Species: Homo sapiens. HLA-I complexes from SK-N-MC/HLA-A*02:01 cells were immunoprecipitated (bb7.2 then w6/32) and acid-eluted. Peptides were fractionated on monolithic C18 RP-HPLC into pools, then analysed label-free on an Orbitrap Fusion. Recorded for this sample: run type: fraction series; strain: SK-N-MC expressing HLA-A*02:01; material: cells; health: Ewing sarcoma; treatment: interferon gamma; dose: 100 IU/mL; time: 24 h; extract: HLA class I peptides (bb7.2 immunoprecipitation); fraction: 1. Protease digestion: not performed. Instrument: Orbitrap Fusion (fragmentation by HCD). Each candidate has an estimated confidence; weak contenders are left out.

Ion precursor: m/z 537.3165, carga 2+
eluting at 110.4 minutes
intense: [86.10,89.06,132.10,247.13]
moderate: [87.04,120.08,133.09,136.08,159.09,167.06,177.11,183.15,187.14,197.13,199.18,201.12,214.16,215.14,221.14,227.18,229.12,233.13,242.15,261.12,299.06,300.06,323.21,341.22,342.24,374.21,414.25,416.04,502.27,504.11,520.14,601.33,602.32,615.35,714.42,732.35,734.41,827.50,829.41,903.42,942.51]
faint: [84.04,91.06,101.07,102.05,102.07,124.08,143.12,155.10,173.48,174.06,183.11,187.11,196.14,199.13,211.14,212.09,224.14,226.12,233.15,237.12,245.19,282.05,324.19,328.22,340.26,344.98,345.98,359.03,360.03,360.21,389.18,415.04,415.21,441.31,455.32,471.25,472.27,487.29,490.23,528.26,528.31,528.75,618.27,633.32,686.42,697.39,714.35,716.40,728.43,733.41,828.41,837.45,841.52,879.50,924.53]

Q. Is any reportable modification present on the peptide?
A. No reportable modification.

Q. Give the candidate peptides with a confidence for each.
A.
  QLVPYIIDL	0.99

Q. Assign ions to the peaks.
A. {"y1 +L": 132.10, "y2 +D": 247.13, "y3 +I": 360.21, "y6 +PYI": 733.41, "b2 +QL": 242.15, "b3 +V": 341.22, "b5 +PY": 601.33, "b6 +I": 714.42, "b7 +I": 827.50, "y2-H2O": 229.12, "b2-H2O": 224.14, "b3-H2O": 323.21, "b3-NH3": 324.19, "b6-NH3": 697.39, "b8-H2O": 924.53, "a1": 101.07, "a2": 214.16, "a6": 686.42, "precursor-H2O 2+": 528.31, "int VP": 197.13, "int II-CO": 199.18, "int II": 227.18, "int PY-CO": 233.13, "int PY": 261.12, "int PYI": 374.21, "int PYII": 487.29, "int PYIID": 602.32, "imm(Q-NH3)": 84.04, "imm(L/I)": 86.10, "imm(Y)": 136.08}